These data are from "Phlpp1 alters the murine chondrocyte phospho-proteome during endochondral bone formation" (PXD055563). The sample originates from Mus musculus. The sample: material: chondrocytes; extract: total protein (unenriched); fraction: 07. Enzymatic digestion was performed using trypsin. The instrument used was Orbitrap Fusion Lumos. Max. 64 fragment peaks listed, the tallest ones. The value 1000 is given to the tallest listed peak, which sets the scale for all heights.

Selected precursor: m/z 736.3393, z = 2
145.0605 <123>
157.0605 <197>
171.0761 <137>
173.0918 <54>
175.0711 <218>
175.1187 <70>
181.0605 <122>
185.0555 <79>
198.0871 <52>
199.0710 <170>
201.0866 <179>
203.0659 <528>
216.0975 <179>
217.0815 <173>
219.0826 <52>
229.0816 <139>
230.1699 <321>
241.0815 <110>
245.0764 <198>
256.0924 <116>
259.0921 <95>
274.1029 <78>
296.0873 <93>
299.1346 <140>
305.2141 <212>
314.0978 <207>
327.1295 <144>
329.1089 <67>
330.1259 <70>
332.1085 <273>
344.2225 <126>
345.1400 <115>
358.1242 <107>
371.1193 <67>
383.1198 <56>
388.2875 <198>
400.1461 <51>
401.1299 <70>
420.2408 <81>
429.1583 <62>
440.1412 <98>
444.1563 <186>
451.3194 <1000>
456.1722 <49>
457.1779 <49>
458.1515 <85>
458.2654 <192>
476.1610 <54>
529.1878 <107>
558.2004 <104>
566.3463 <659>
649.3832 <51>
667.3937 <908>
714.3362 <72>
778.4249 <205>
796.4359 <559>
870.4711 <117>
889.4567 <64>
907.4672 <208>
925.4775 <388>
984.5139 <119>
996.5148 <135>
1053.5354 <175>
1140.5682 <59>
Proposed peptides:
1. SDESGAEETDK[+304.2071] (99%)
Formula: C52[13C]7H95N13[15N]2O28; Calculated monoisotopic mass: 1470.6647 Da; Mass error: -0.4 ppm; Cleavages seen: 9 of 10; From protein: THO complex subunit 2 (Thoc2, B1AZI6); Neutral mass: 1470.664 Da; Order taken from the database: S1-D2
Explained peaks:
451.3194 y_1
566.3463 y_2
667.3937 y_3
796.4359 y_4
925.4775 y_5
996.5148 y_6
1053.5354 y_7
1140.5682 y_8
203.0659 b_2
332.1085 b_3
476.1610 b_5
649.3832 y_3-18
778.4249 y_4-18
907.4672 y_5-18
185.0555 b_2-18
314.0978 b_3-18
401.1299 b_4-18
458.1515 b_5-18
529.1878 b_6-18
175.0711 a_2
145.0605 int(SG)
173.0918 int(AE-28)
198.0871 int(SGA-18)
199.0710 int(ES-18)
201.0866 int(AE)
216.0975 int(SGA)
217.0815 int(ES)
241.0815 int(EE-18)
245.0764 int(DE)
256.0924 int(ESG-18)
259.0921 int(EE)
274.1029 int(ESG)
345.1400 int(ESGA)
305.2141 whole tag